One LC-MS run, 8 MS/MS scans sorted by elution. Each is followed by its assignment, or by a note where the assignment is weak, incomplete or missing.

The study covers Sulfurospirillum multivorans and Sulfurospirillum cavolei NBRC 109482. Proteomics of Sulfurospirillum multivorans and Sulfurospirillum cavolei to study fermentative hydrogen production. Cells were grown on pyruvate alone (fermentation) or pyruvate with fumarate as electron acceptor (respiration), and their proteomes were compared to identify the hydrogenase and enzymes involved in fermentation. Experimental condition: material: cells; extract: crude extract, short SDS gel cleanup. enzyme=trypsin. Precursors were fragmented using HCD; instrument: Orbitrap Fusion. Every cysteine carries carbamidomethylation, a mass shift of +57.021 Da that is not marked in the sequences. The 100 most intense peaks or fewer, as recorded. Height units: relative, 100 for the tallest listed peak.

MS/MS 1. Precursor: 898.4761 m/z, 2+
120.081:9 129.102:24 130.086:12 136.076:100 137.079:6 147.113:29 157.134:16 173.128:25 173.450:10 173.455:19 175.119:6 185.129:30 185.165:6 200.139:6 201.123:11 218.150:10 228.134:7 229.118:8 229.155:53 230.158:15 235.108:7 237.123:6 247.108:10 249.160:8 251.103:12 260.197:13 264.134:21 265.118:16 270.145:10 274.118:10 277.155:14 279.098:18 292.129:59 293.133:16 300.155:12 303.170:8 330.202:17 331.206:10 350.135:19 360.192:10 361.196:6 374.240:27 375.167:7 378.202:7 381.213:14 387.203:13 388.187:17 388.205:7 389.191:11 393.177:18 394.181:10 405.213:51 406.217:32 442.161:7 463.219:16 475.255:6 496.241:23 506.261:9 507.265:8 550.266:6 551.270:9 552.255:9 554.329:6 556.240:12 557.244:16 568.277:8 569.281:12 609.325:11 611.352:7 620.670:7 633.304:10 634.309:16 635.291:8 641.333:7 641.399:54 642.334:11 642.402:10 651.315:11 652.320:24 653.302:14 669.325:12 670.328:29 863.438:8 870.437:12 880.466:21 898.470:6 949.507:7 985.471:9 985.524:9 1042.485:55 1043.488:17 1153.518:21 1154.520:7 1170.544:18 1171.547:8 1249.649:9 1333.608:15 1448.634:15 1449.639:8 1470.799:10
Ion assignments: -
Proposed sequence: unknown
Part of the spectrum fits: IAYDYQGDNFIDYAK, charge 2, m/z 898.42; its peaks: y1 147.113, b2 185.129, y2 218.150, y3 381.213, b4 463.219, y4 496.241, y5 609.325, y7 870.437, y9 1042.485, y10 1170.544, y11 1333.608, y12 1448.634

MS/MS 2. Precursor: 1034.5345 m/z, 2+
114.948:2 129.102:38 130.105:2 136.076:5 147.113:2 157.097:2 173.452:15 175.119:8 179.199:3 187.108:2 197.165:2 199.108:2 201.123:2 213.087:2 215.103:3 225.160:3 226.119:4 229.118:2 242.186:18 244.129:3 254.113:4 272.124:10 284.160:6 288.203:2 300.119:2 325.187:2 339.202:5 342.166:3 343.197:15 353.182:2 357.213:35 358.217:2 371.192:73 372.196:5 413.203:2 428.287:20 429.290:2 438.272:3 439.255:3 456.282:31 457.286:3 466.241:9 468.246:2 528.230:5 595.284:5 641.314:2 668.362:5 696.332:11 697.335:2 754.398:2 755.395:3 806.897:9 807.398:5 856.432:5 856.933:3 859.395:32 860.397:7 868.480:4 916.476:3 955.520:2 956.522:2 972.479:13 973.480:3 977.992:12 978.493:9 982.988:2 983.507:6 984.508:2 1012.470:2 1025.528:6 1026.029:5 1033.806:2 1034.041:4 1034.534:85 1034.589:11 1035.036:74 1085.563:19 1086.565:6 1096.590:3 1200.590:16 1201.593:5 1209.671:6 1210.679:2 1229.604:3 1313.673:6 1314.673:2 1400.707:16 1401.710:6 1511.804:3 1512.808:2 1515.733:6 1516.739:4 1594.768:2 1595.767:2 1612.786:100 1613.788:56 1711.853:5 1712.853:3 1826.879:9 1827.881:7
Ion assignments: -
Proposed sequence: unassigned

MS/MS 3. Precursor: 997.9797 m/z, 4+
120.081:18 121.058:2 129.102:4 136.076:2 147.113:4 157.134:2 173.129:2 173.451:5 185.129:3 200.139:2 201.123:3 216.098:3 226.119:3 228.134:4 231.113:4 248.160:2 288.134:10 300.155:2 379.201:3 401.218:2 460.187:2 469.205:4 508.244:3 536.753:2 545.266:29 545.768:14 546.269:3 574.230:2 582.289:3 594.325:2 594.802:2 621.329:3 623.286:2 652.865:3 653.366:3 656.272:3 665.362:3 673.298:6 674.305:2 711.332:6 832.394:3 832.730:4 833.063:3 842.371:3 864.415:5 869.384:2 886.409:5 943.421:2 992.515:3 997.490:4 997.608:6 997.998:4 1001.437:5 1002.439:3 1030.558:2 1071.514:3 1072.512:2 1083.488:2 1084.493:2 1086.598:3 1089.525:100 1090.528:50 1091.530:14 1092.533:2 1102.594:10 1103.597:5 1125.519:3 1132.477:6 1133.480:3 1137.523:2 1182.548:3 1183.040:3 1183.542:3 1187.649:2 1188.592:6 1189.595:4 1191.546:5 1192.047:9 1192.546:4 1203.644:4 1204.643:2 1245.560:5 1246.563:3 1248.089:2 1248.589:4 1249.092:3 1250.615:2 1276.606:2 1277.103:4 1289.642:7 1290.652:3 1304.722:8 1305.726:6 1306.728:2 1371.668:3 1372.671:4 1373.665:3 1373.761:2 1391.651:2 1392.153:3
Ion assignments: -
Proposed sequence: unknown

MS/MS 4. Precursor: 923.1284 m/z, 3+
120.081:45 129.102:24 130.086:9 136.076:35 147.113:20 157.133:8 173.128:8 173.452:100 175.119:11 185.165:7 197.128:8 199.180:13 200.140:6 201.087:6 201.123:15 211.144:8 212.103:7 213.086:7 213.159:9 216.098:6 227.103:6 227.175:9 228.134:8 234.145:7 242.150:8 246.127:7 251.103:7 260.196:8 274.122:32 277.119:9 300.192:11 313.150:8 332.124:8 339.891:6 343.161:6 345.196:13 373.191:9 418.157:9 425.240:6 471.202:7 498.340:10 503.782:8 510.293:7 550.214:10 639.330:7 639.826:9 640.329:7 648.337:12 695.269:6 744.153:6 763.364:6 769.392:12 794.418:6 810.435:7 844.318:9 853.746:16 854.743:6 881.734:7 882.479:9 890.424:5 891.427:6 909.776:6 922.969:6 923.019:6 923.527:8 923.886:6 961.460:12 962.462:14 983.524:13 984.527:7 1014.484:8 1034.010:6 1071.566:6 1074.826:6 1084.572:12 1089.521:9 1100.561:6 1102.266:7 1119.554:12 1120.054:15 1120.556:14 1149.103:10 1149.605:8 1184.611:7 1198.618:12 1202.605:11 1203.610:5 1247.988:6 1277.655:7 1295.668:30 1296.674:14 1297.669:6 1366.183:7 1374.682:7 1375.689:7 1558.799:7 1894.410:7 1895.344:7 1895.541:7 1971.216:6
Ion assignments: -
Proposed sequence: unidentified

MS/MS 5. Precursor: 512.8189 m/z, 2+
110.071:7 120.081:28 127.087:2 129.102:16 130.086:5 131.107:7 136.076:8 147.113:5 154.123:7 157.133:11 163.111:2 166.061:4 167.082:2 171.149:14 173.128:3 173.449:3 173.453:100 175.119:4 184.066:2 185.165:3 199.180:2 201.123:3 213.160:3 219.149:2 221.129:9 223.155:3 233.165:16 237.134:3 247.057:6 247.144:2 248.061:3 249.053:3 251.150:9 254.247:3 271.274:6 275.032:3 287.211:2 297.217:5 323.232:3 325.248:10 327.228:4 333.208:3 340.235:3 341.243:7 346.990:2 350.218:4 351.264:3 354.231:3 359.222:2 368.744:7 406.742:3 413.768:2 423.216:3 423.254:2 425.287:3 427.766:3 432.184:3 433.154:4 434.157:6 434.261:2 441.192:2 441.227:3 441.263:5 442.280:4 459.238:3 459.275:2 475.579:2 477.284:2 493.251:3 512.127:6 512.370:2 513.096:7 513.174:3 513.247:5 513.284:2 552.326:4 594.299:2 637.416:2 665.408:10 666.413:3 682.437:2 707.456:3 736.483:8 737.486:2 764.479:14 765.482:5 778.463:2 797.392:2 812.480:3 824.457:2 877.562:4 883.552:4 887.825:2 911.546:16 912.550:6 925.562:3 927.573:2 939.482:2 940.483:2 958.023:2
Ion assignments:
* 147.113 = y1 +K
* 707.456 = y5
* 354.231 = y5^2+
* 877.562 = y7 +VA
* 247.144 = b2 +FV
* 129.102 = y1-H2O
* 130.086 = y1-NH3
* 219.149 = a2
* 120.081 = imm(F)
* 136.076 = imm(Y)
Proposed sequence: FVAKRYIK (confidence 65%)

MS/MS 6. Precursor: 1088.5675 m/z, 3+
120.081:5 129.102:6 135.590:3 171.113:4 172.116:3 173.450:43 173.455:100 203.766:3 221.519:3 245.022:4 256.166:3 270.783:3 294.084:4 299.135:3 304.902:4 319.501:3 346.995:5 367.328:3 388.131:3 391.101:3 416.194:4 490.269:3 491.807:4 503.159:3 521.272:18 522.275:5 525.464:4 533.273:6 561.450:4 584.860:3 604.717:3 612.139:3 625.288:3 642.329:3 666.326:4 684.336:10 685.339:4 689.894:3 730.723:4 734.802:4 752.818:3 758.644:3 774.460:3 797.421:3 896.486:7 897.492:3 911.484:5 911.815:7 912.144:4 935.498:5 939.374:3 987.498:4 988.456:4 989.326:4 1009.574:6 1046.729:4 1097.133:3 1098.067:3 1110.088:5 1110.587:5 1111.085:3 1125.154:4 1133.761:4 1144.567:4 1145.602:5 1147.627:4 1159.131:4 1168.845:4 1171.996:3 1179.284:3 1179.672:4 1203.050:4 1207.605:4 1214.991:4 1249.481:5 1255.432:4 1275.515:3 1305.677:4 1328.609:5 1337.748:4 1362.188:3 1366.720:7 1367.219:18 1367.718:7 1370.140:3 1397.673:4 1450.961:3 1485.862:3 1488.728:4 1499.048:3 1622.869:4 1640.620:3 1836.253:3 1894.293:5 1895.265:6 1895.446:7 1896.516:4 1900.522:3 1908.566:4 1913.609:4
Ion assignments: -
Proposed sequence: not identified

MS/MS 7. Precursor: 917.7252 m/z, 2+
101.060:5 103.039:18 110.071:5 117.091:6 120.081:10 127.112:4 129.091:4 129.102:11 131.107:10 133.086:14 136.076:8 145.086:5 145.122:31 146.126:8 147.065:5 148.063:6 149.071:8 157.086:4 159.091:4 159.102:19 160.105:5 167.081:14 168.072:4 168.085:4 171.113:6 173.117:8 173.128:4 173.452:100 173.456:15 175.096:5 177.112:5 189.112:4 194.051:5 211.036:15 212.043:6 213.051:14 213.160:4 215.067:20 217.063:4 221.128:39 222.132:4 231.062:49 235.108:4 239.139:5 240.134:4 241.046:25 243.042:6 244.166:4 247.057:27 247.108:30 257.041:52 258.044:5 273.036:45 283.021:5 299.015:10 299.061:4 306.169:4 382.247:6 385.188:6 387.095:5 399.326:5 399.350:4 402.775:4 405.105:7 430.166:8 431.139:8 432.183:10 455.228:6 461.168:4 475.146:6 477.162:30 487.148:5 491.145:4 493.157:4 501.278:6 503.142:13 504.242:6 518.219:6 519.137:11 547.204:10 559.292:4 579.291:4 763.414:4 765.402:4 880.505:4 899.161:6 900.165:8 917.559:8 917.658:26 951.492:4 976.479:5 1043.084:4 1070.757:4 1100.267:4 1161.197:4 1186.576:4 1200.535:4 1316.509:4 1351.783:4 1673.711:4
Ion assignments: -
Proposed sequence: no confident match

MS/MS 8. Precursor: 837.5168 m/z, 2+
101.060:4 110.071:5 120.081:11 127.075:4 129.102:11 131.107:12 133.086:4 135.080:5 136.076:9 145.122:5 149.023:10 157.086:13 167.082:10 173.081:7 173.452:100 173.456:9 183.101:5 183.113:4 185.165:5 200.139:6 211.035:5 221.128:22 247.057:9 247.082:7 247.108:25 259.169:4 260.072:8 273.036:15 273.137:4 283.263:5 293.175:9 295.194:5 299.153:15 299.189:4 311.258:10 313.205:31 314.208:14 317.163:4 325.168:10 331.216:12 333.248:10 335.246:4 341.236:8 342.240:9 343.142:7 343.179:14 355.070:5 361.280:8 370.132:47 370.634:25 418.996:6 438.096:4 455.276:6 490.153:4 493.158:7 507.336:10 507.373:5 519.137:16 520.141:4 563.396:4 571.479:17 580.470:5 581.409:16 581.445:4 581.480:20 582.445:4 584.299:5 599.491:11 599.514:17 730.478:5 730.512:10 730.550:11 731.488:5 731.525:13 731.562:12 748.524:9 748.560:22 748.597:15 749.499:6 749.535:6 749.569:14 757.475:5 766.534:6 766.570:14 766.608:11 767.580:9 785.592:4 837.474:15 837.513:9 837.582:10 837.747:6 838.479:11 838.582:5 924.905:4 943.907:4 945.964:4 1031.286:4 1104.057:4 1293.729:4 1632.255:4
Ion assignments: -
Proposed sequence: unknown